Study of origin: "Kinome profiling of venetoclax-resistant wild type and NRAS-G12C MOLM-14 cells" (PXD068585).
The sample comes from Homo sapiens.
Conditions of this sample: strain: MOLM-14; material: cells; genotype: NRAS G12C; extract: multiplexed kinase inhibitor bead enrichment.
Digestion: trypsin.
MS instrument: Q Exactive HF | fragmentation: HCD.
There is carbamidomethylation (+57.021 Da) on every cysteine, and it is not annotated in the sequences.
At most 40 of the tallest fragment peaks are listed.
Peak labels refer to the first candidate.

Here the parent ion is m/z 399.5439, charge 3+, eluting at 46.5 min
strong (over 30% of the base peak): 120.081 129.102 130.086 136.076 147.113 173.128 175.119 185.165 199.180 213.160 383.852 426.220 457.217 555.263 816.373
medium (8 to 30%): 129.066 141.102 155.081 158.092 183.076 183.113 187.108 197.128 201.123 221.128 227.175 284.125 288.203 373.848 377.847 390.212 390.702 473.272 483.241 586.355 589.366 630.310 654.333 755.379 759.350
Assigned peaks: y1 +R (175.119) | y3 +NH (426.220) | y4 +G (483.241) | y5 +F (630.310) | y6 +E (759.350) | y7 +G (816.373) | y8^2 +P (457.217) | b2 +VL (213.160) | y1-17 (158.092) | a2 (185.165) | internal-PGE (284.125) | imm(F) (120.081)
ID: VLAPGEFGNHR
Conf.: 99%
Alternative assignments: nothing close
Modifications: none
Chemical formula: C53H81N17O15
Explained intensity: 40%
Organism: Homo sapiens
Neutral mass: 1195.610 Da
Residues whose order the peaks leave open: V1-L2, N9-H10